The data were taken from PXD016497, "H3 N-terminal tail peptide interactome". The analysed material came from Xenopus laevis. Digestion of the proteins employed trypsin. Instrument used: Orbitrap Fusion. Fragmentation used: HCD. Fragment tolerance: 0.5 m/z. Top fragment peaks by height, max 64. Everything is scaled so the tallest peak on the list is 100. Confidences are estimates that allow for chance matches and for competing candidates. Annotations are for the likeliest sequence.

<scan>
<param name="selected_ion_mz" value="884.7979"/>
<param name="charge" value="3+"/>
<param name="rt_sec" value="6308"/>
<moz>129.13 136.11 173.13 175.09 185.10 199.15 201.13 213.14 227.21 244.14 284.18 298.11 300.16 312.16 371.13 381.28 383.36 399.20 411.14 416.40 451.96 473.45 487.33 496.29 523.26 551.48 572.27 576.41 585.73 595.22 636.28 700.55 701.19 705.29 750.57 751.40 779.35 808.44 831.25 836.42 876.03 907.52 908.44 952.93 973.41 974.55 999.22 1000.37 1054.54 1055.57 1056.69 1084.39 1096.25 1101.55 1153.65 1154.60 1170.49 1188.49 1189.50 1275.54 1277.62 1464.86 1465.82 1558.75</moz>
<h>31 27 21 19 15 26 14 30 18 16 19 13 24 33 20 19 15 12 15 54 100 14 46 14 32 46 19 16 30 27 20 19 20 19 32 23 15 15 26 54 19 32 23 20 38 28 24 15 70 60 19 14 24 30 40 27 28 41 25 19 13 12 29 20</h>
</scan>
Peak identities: y1-H2O at 129.13, y3 at 381.28, b8++ at 416.40, b9++ at 451.96, b10++ at 487.33, y5 at 523.26, b11++ at 551.48, b12++ at 595.22, y6 at 636.28, b14++ at 701.19, b15++ at 750.57, y8 at 836.42, y17++ at 876.03, y9 at 907.52, y9 13C at 908.44, b19++ at 952.93, b10 at 973.41, b10 13C at 974.55, y10 at 1054.54, b11-NH3 at 1084.39, b11 or b22++ at 1101.55, y11 at 1153.65, y11 13C at 1154.60, b12-H2O at 1170.49, b12 at 1188.49, b12 13C at 1189.50, y14 at 1464.86
Peptide call: HGIHTAVDAAQSPDVVFASILAAFSK
Confidence in the match: secure
Next best: none found
PTMs: none
Chemical formula: C120H186N32O36
Precursor mass error: +0.4 ppm
Share of listed intensity explained: 55%
Bond coverage: 14 of 25
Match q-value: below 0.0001
Order taken from the database: H1-D8, P13-D14, F24-K26